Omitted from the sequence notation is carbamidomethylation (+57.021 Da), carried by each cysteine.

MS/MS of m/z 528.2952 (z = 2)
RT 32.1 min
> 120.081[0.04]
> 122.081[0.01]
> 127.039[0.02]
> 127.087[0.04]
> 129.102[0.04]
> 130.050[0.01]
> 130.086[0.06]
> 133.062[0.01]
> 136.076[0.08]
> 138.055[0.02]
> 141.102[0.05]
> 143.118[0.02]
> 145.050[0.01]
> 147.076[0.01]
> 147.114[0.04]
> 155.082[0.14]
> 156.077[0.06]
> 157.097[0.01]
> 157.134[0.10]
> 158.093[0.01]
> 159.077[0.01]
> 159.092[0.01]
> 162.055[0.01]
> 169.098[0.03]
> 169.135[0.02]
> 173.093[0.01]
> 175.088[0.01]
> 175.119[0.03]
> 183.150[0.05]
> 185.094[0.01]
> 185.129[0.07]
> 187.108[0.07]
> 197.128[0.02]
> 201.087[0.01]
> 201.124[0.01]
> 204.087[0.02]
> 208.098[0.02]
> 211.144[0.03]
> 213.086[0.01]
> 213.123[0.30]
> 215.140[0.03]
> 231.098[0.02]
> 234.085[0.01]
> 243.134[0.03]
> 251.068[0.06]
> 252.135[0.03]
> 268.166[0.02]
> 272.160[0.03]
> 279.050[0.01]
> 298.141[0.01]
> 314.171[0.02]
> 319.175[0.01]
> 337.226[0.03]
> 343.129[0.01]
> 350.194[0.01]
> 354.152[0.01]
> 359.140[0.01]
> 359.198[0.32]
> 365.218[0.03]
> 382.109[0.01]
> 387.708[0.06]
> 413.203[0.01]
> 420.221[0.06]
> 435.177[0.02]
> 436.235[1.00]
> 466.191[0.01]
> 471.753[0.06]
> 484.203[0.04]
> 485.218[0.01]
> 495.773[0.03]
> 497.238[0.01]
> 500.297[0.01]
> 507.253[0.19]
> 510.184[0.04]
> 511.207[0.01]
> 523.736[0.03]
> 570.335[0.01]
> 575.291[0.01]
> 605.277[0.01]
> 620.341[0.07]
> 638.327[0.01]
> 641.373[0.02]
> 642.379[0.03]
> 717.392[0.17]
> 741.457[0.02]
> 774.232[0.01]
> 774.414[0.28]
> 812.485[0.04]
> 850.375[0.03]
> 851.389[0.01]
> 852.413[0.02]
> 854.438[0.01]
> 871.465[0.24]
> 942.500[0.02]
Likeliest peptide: IAPGPLSTSGR
Probability: 99%
Alternative assignments: none
PTMs: none
Calculated monoisotopic mass: 1054.5771 Da
Matched intensity: 65%
Backbone bonds with an ion: 9 of 10
Protein match: DNA, SC012 (AO090012000046, Q2UDS8)
Measured neutral mass: 1054.576 Da
Cleavage: one end was not made by the enzyme
Residues whose order the peaks leave open: S9-G10
Labelled peaks:
y9(2+) 436.24
y7(2+) 359.20
y8 774.41
y9 871.47
y5 507.25
y7 717.39
internal PG 155.08
a2 157.13
y6 620.34
b2 185.13
y8(2+) 387.71
y4 420.22
y10(2+) 471.75
internal PL-28 183.15
internal AP-28 141.10
internal PG-28 127.09
internal PL 211.14
internal AP 169.10
internal PGP 252.14
internal PGPL 365.22
y1 175.12
y10 942.50
internal GPL 268.17
y7-18(2+) 350.19
y3 319.18
internal LS 201.12
y9-17 854.44
y1-17 158.09

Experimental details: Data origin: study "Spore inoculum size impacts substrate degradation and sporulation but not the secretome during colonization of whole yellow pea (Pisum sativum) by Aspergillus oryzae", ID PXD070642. Organisms in this study: Lathyrus oleraceus and Aspergillus oryzae RIB40. Aqueous extracts of colonized peas; SDC lysis, TCEP/CAA reduction-alkylation, Lys-C/trypsin digestion, C18 cleanup; nanoLC C18 85 min gradient, Orbitrap Exploris 480 DDA HCD, technical triplicates. Recorded for this sample: material: aqueous extract of colonized pea; time: 7 days; medium: whole yellow pea (solid-state fermentation). The proteins were cleaved with trypsin. Instrument of acquisition: Orbitrap Exploris 480.